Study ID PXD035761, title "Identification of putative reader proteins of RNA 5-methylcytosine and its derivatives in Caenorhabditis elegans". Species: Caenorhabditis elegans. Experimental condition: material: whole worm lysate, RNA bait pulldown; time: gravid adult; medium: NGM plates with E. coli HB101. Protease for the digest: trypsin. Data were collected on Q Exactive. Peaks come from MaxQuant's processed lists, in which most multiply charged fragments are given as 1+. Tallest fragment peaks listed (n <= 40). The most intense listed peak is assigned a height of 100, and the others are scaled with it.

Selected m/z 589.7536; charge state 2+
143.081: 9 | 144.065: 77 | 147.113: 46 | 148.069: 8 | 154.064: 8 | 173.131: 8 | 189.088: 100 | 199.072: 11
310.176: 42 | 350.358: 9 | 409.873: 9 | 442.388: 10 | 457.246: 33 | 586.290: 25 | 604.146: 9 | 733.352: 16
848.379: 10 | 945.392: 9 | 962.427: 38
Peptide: DTNDFEFYK (confidence 0.99)
Mods: none; Mass error: -0.1 ppm; Intensity explained: 70%; Bond coverage: 7 of 8; From protein: Probable 26S proteasome regulatory subunit 6B (rpt-3, P46502); Species: Caenorhabditis elegans; Precursor neutral mass: 1177.493 Da
Peaks accounted for:
143.081: 9 ? | 144.065: 77 ? | 147.113: 46 y1 | 148.069: 8 ? | 154.064: 8 ? | 173.131: 8 ? | 189.088: 100 a2 | 199.072: 11 b2-H2O
310.176: 42 y2 | 350.358: 9 ? | 409.873: 9 ? | 442.388: 10 ? | 457.246: 33 y3 | 586.290: 25 y4 | 604.146: 9 ? | 733.352: 16 y5
848.379: 10 y6 | 945.392: 9 y7-NH3 | 962.427: 38 y7